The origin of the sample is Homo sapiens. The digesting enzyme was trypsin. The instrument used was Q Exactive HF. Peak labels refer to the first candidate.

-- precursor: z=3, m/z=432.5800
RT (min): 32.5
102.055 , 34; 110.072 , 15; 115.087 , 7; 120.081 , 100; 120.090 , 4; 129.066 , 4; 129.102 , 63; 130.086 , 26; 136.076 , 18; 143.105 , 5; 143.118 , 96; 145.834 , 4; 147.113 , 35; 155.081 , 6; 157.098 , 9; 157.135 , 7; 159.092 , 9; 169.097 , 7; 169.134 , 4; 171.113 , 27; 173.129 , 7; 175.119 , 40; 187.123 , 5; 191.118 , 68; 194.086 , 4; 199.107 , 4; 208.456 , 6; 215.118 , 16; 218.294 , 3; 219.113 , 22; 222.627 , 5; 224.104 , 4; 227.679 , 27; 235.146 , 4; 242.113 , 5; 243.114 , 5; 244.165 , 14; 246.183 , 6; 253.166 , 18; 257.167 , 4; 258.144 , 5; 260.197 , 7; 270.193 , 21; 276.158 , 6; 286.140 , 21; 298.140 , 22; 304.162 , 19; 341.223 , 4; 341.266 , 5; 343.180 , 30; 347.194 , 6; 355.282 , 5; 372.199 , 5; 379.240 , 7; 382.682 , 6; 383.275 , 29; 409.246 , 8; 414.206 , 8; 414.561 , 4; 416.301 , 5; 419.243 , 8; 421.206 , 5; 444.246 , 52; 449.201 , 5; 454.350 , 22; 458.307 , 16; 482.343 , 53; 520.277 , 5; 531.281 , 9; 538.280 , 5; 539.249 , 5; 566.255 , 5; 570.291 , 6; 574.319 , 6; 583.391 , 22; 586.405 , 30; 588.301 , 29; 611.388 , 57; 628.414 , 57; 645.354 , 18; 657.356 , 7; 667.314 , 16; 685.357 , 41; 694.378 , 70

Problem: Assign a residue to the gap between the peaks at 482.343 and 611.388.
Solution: The gap amounts to 129.045; the matching residue is glutamate (E) at residue mass 129.043.

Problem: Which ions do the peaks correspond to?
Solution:
| m/z | ion |
|---|---|
| 102.055 | imm. E |
| 129.102 | y1-H2O |
| 130.086 | y1-NH3 |
| 147.113 | y1 |
| 222.627 | y4++ |
| 224.104 | int. PGS-H2O |
| 242.113 | int. PGS |
| 253.166 | b2-NH3 |
| 258.144 | y2-H2O |
| 270.193 | b2 |
| 276.158 | y2 |
| 286.140 | y6-NH3++ |
| 298.140 | int. PAE |
| 343.180 | y7++ |
| 347.194 | y3 |
| 355.282 | a3 |
| 383.275 | b3 |
| 444.246 | y4 |
| 454.350 | a4 |
| 482.343 | b4 |
| 531.281 | y5 |
| 539.249 | int. PGSPAE |
| 570.291 | y6-H2O |
| 583.391 | a5 |
| 588.301 | y6 |
| 611.388 | b5 |
| 685.357 | y7 |

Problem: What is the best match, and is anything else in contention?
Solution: {"IRLVEPGSPAEK": "99%"}

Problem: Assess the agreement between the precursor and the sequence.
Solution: That is an error of -4.9 ppm, since the calculated m/z is 432.5821.

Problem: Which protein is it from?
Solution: Na(+)/H(+) exchange regulatory cofactor NHE-RF1 (NHERF1, O14745), residues 39 to 50.

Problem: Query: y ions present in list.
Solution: y1, y2, y3, y4, y5, y6 and y7.

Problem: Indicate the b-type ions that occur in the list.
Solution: b2, b3, b4 and b5.